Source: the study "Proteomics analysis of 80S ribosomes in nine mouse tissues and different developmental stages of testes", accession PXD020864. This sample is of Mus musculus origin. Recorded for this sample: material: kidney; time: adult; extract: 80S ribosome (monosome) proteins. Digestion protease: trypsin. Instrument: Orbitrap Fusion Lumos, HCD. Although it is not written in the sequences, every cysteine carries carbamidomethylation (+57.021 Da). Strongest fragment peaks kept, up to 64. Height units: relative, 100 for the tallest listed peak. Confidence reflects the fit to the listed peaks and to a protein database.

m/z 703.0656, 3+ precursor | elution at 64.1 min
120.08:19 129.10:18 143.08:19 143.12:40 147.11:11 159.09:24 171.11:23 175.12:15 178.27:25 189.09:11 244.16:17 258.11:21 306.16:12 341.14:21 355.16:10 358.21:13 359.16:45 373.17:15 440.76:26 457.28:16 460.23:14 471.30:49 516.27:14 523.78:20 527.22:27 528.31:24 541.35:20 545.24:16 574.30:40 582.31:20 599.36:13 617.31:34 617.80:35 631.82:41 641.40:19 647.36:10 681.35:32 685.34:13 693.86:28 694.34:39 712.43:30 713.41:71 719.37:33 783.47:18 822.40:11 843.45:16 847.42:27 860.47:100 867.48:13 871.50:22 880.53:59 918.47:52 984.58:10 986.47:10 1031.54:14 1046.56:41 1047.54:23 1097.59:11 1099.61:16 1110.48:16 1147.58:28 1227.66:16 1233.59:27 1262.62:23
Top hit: KWLITTQLDQPAAIAVNPK - confident
Modified residues: none | Chemical formula: C97H159N25O27 | Calculated monoisotopic mass: 2106.1837 Da | Precursor mass error: -4.2 ppm | Protein match: Low-density lipoprotein receptor-related protein 2 (Lrp2, A2ARV4) | Location: 4179-4197 | Protein's organism: Mus musculus | Order taken from the database: K1-I4, T5-Q7
Assignments: 147.11 is y1 +K; 244.16 is y2 +P; 358.21 is y3 +N; 457.28 is y4 +V; 528.31 is y5 +A; 641.40 is y6 +I; 712.43 is y7 +A; 783.47 is y8 +A; 880.53 is y9 +P; 440.76 is y9²⁺; 541.35 is b4; 871.50 is b7 +TTQ; 984.58 is b8 +L; 1099.61 is b9 +D; 1227.66 is b10 +Q; 129.10 is y1-H2O; 341.14 is int DQP; 159.09 is imm(W)
Probably mixed in: GISDLAQHYLMR, 2+, precursor 702.36. Ions: 171.11 is b2; 175.12 is y1; 306.16 is y2; 373.17 is b4; 582.31 is y4; 719.37 is y5; 847.42 is y6; 1031.54 is y8; 1233.59 is y10